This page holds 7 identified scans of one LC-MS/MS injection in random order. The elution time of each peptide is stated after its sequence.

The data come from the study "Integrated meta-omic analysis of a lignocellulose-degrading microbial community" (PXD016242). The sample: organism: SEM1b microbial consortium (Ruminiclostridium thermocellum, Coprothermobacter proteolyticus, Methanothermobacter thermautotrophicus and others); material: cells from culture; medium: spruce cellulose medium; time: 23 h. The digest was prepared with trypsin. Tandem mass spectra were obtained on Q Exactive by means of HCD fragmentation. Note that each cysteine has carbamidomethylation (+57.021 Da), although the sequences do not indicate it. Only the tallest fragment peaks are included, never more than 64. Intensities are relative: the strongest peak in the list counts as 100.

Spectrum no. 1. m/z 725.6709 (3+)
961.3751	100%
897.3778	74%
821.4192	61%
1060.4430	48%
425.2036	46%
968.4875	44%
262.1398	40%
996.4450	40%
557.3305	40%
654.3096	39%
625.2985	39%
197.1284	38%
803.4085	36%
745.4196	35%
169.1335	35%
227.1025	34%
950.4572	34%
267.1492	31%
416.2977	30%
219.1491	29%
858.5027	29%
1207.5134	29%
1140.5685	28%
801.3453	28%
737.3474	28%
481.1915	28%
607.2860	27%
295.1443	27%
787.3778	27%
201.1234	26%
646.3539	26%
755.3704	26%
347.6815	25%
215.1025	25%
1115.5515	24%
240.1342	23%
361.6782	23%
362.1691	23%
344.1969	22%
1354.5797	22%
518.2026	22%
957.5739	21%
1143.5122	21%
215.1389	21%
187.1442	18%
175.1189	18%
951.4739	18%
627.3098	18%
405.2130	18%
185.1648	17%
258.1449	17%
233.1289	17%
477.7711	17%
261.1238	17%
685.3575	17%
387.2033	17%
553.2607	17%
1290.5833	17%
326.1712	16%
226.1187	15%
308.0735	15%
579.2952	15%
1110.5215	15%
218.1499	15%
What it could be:
1. EKGYFPVFFVCM[Oxidation]TQYDK - very strong
Peaks accounted for: 961.3751 -> y7 | 897.3778 -> y7-CH4SO | 821.4192 -> b7 | 1060.4430 -> y8 | 425.2036 -> y3 | 968.4875 -> b8 | 262.1398 -> y2 | 996.4450 -> y8-CH4SO | 654.3096 -> y5 | 625.2985 -> b5 | 803.4085 -> b7-H2O | 1207.5134 -> y9 | 801.3453 -> y6 | 737.3474 -> y6-CH4SO | 481.1915 -> y7 2+ | 607.2860 -> b5-H2O | 1115.5515 -> b9 | 240.1342 -> b2-H2O | 361.6782 -> b6 2+ | 344.1969 -> int FPV | 1354.5797 -> y10 | 1143.5122 -> y9-CH4SO | 258.1449 -> b2 | 553.2607 -> y4 | 1290.5833 -> y10-CH4SO
RT: 46.9 min

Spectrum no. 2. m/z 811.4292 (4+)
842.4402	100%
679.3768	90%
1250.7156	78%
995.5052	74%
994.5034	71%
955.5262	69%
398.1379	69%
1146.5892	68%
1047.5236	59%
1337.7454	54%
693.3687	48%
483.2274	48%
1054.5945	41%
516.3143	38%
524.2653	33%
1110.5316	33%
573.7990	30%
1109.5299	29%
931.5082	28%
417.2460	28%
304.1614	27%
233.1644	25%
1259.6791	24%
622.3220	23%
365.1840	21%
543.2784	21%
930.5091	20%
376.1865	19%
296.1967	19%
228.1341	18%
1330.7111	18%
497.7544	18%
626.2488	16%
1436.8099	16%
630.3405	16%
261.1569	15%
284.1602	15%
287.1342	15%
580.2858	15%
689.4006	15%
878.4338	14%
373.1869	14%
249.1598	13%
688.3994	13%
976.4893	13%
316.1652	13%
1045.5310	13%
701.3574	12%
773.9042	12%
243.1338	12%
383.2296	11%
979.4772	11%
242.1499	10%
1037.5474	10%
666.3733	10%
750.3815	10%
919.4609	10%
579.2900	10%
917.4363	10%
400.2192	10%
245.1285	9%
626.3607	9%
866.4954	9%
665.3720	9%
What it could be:
1. NITNHLPEGAVIANTCTVSPVVLYYVLER - very strong
Peaks accounted for: 842.4402 -> y6 | 679.3768 -> y5 | 1250.7156 -> y10 | 955.5262 -> y7 | 1146.5892 -> b11 | 1047.5236 -> b10 | 1337.7454 -> y11 | 693.3687 -> b6 | 1054.5945 -> y8 | 516.3143 -> y4 | 524.2653 -> b10 2+ | 573.7990 -> b11 2+ | 417.2460 -> y3 | 304.1614 -> y2 | 1259.6791 -> b12 | 296.1967 -> int PVV | 228.1341 -> b2 | 1330.7111 -> b13 | 1436.8099 -> y12 | 630.3405 -> b12 2+ | 284.1602 -> int VSP | 287.1342 -> y2-NH3 | 580.2858 -> b5 | 976.4893 -> b9 | 243.1338 -> int LE | 383.2296 -> int VSPV | 919.4609 -> b8 | 400.2192 -> y3-NH3 | 665.3720 -> a6
RT: 60.6 min

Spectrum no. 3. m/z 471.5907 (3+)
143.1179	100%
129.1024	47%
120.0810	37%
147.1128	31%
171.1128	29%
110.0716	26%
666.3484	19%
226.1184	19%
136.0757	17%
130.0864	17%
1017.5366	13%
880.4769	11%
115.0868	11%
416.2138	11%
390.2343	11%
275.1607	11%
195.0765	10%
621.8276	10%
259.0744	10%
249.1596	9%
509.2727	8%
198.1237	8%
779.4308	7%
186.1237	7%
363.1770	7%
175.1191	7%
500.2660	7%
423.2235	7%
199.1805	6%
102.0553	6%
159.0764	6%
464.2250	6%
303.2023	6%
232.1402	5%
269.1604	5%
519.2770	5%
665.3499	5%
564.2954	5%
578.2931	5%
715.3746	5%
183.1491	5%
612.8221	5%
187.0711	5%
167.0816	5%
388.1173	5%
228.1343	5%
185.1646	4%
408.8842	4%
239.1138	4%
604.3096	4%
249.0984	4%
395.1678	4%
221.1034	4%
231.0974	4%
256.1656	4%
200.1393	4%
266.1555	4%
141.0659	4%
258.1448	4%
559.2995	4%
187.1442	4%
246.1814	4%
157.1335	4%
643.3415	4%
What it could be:
1. AVPQHTIFESGVK - very strong
Peaks accounted for: 143.1179 -> a2 | 129.1024 -> y1-H2O | 120.0810 -> imm(F) | 147.1128 -> y1 | 171.1128 -> b2 | 110.0716 -> imm(H) | 666.3484 -> y6 | 226.1184 -> int PQ | 130.0864 -> y1-NH3 | 1017.5366 -> y9 | 880.4769 -> y8 | 390.2343 -> y4 | 621.8276 -> y11 2+ | 509.2727 -> y9 2+ | 198.1237 -> int PQ-CO | 779.4308 -> y7 | 363.1770 -> int PQH | 500.2660 -> y9-H2O 2+ | 102.0553 -> imm(E) | 464.2250 -> int PQHT | 303.2023 -> y3 | 519.2770 -> y5 | 564.2954 -> y10-H2O 2+ | 612.8221 -> y11-H2O 2+ | 239.1138 -> int HT | 221.1034 -> int HT-H2O | 246.1814 -> y2
RT: 21.2 min

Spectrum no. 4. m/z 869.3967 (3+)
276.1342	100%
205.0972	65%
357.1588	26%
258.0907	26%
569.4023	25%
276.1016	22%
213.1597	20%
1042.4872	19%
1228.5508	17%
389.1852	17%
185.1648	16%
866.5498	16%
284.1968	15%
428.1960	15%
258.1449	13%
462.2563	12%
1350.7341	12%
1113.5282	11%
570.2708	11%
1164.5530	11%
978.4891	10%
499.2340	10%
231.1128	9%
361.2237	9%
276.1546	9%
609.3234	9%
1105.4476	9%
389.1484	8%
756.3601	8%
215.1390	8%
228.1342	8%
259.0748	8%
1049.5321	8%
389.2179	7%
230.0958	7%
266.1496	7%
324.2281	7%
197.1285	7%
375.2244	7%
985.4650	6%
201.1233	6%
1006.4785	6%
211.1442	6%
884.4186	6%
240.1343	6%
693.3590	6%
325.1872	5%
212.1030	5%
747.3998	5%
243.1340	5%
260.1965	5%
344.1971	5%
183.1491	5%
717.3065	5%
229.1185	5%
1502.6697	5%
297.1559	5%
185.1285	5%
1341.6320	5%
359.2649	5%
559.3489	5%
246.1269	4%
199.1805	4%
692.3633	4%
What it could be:
1. GFALPCVAAAM[Oxidation]CLDAGTQM[Oxidation]FSVEK - very strong
Peaks accounted for: 276.1342 -> b3 | 205.0972 -> b2 | 357.1588 -> int PCV | 1042.4872 -> y9 | 1228.5508 -> y11 | 428.1960 -> int PCVA | 258.1449 -> y2-H2O | 462.2563 -> y4 | 1113.5282 -> y10 | 570.2708 -> int PCVAAA | 1164.5530 -> y11-CH4SO | 978.4891 -> y9-CH4SO | 499.2340 -> int PCVAA | 361.2237 -> a4 | 276.1546 -> y2 | 609.3234 -> y5 | 389.1484 -> int CLD | 756.3601 -> y6 | 1049.5321 -> y10-CH4SO | 389.2179 -> b4 | 375.2244 -> y3 | 985.4650 -> y8 | 884.4186 -> y7 | 1341.6320 -> y12 | 692.3633 -> y6-CH4SO
RT: 53.4 min

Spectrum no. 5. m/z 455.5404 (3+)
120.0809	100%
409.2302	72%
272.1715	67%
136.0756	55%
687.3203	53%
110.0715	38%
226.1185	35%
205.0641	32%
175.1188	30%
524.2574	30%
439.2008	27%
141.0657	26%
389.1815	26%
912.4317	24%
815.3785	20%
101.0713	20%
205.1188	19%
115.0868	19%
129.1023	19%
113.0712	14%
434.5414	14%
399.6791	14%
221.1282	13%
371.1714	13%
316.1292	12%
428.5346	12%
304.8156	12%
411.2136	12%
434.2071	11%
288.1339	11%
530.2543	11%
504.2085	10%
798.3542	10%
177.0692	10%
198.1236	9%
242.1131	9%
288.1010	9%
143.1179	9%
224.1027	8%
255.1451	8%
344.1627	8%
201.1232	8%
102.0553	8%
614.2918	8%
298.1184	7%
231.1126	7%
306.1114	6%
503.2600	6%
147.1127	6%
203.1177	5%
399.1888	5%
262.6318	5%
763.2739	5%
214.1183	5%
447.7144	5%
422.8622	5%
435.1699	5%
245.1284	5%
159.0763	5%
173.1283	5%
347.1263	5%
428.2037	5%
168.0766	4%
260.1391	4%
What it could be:
1. M[Oxidation]GTFPQYDHPR - very strong
Peaks accounted for: 120.0809 -> imm(F) | 409.2302 -> y3 | 272.1715 -> y2 | 136.0756 -> imm(Y) | 687.3203 -> y5 | 110.0715 -> imm(H) | 226.1185 -> int PQ | 205.0641 -> b2 | 175.1188 -> y1 | 524.2574 -> y4 | 141.0657 -> b2-CH4SO | 389.1815 -> b4-CH4SO | 912.4317 -> y7 | 815.3785 -> y6 | 101.0713 -> imm(Q) | 205.1188 -> y3 2+ | 434.5414 -> parent-CH4SO 3+ iso1 | 399.6791 -> y6-NH3 2+ | 434.2071 -> parent-CH4SO 3+ | 530.2543 -> y8 2+ | 504.2085 -> int PQYD | 798.3542 -> y6-NH3 | 177.0692 -> a2 | 198.1236 -> int PQ-CO | 242.1131 -> b3-CH4SO | 288.1010 -> b3-H2O | 255.1451 -> y2-NH3 | 344.1627 -> y5 2+ | 614.2918 -> b6-CH4SO | 306.1114 -> b3 | 399.1888 -> y6-H2O 2+ | 262.6318 -> y4 2+ | 447.7144 -> y7-H2O 2+ | 435.1699 -> b4-H2O | 245.1284 -> int FP | 159.0763 -> int GT
RT: 16.6 min

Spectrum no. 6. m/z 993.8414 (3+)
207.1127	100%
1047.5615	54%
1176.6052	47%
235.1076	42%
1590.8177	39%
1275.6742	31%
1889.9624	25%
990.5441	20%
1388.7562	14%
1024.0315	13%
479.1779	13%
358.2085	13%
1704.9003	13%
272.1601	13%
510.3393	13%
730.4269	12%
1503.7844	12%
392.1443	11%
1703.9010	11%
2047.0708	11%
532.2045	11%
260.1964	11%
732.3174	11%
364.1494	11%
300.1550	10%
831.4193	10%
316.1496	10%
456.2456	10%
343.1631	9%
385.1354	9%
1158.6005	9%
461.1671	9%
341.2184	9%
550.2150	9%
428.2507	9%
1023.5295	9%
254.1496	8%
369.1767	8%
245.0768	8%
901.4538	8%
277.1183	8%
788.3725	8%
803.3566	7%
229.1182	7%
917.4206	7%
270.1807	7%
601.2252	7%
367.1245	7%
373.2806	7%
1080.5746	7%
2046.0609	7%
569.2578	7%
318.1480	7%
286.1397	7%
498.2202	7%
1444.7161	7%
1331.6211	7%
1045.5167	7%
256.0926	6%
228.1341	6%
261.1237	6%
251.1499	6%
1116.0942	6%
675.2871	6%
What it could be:
1. SFEDASLALGVGEISDLVEGPYGYHIIK - very strong
Peaks accounted for: 207.1127 -> a2 | 1047.5615 -> y9 | 1176.6052 -> y10 | 235.1076 -> b2 | 1590.8177 -> y14 | 1275.6742 -> y11 | 1889.9624 -> y17 | 990.5441 -> y8 | 1388.7562 -> y12 | 1024.0315 -> y19 2+ iso1 | 479.1779 -> b4 | 1704.9003 -> y15 iso1 | 272.1601 -> int ASL | 510.3393 -> y4 | 730.4269 -> y6 | 1503.7844 -> y13 | 392.1443 -> int FED | 1703.9010 -> y15 | 2047.0708 -> y19 iso1 | 532.2045 -> b5-H2O | 260.1964 -> y2 | 732.3174 -> b7-H2O | 364.1494 -> b3 | 300.1550 -> int GEI | 316.1496 -> int ISD | 343.1631 -> int GVGE | 1158.6005 -> y10-H2O | 461.1671 -> b4-H2O | 341.2184 -> int ALGV | 550.2150 -> b5 | 1023.5295 -> y19 2+ | 254.1496 -> int ASL-H2O | 245.0768 -> int ED | 277.1183 -> int FE | 803.3566 -> b8-H2O | 229.1182 -> int DL | 270.1807 -> int LGV | 373.2806 -> y3 | 2046.0609 -> y19 | 286.1397 -> int VGE | 261.1237 -> int PY | 251.1499 -> int HI
RT: 67.3 min

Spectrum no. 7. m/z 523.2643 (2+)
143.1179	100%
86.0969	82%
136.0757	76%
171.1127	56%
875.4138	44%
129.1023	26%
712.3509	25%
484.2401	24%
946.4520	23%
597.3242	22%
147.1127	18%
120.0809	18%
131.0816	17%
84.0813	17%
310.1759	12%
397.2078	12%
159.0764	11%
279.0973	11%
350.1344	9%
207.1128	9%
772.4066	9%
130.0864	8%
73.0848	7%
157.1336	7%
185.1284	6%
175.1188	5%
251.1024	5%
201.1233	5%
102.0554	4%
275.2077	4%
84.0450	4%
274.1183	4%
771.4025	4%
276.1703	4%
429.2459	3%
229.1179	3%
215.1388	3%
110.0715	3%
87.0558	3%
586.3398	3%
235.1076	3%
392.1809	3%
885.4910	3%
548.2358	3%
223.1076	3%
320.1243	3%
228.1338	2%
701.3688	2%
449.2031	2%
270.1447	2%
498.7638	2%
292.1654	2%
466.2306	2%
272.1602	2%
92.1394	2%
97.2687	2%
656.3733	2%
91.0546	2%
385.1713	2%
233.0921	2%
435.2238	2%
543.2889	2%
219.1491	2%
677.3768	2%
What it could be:
1. VAYDISSYK - very strong
Peaks accounted for: 143.1179 -> a2 | 86.0969 -> imm(L/I) | 136.0757 -> imm(Y) | 171.1127 -> b2 | 875.4138 -> y7 | 129.1023 -> y1-H2O | 712.3509 -> y6 | 484.2401 -> y4 | 946.4520 -> y8 | 597.3242 -> y5 | 147.1127 -> y1 | 84.0813 -> imm(K-NH3) | 310.1759 -> y2 | 397.2078 -> y3 | 279.0973 -> int YD | 350.1344 -> int AYD | 207.1128 -> int AY-CO | 130.0864 -> y1-NH3 | 251.1024 -> int SY | 201.1233 -> int IS | 229.1179 -> int DI | 235.1076 -> int AY | 392.1809 -> int YDI | 223.1076 -> int SY-CO | 449.2031 -> b4 | 292.1654 -> y2-H2O | 466.2306 -> y4-H2O | 233.0921 -> int SY-H2O
RT: 23.7 min